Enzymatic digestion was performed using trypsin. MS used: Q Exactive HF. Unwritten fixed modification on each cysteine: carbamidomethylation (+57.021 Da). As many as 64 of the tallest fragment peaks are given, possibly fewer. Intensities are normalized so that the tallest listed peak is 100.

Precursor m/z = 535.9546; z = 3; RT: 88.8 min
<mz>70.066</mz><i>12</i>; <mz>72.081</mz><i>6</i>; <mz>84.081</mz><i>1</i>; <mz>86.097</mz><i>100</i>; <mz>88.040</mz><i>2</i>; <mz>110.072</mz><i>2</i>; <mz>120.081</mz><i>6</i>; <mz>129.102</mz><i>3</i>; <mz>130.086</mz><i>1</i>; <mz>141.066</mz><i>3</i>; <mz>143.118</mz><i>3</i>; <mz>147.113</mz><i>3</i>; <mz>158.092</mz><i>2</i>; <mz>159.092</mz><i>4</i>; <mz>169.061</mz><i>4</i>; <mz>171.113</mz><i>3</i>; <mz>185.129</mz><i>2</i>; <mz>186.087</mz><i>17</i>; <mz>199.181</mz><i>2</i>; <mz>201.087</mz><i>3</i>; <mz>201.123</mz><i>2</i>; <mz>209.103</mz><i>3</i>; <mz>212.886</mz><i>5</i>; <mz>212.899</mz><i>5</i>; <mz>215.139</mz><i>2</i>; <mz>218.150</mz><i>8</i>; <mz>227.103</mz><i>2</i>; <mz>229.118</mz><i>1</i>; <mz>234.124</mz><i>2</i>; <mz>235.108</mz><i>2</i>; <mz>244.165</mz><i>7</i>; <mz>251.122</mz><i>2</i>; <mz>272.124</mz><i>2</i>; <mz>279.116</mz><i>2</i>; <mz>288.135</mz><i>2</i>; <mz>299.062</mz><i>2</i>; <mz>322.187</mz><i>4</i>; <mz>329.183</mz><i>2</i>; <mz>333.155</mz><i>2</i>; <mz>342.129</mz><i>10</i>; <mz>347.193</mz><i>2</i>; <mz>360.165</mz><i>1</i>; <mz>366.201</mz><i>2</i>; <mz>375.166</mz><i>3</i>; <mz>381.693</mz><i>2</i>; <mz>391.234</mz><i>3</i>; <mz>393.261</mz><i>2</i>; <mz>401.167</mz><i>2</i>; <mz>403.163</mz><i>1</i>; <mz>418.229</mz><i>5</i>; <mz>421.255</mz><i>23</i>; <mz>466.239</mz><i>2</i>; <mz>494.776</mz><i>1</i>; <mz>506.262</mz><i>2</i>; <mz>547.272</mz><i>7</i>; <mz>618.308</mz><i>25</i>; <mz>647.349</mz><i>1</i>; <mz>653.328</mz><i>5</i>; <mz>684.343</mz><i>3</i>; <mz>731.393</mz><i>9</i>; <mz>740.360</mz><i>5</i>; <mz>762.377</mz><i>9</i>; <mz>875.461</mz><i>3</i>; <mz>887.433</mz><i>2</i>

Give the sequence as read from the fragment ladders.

The precursor appears at m/z 535.9546 with charge 3+; its neutral mass is 1604.842 Da.

y series | from C-terminus | start H2O + H+ (19.018):
y1 147.113: +128.095 = K
y2 218.150: +71.037 = A
y3 347.193: +129.043 = E
y4 418.229: +71.036 = A
y5 547.272: +129.043 = E
y6 618.308: +71.036 = A
y7 731.393: +113.085 = L/I
From: last y ion; to: whole peptide (MH+); difference: 874.46 = a stretch of undetermined residues

b series, reading in from the N-terminus, initial value a proton (1.007):
b2 209.103: +208.096 = a gap (could be A + H, in either order)
b3 322.187: +113.084 = L/I
b4 421.255: +99.068 = V
b6 647.349: +226.094 = a gap (could be E + P, in either order)
b7 762.377: +115.028 = D
b8 875.461: +113.084 = L/I

So far the sequence reads [gap 208.096]LV[gap 226.094]DLLAEAEAK, with masses in place of the unread parts. Mass does not tell L from I, so L stands for either.

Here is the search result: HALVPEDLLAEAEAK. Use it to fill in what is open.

HA accounts for the 208.096 gap (calc. 208.096).
PE accounts for the 226.094 gap (calc. 226.095).
The peptide's calculated mass is 1604.841 Da.

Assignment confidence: almost certain, 99%
Marked peaks: imm(P) 70.07, imm(V) 72.08, imm(K-NH3) 84.08, imm(L/I) 86.10, imm(D) 88.04, imm(H) 110.07, y1-H2O 129.10, y1-NH3 130.09, y1 147.11, AL internal 185.13, AE internal 201.09, y2-NH3 201.12, b2 209.10, y2 218.15, PE internal 227.10, DL internal 229.12, AEA internal 272.12, b3 322.19, y3-H2O 329.18, PED internal 342.13, y3 347.19, y7++ 366.20, b7++ 381.69, a4 393.26, AEAE internal 401.17, y4 418.23, b4 421.26, b9++ 494.78, y5 547.27, y6 618.31, b6 647.35, y7 731.39, b7 762.38, b8 875.46
Probably co-isolated: ANFSFDFPK, charge 2, m/z 536.76; its peaks: b2 186.09, y2 244.17, b3 333.16, y3 391.23, y4 506.26, y5 653.33, y6 740.36, y7 887.43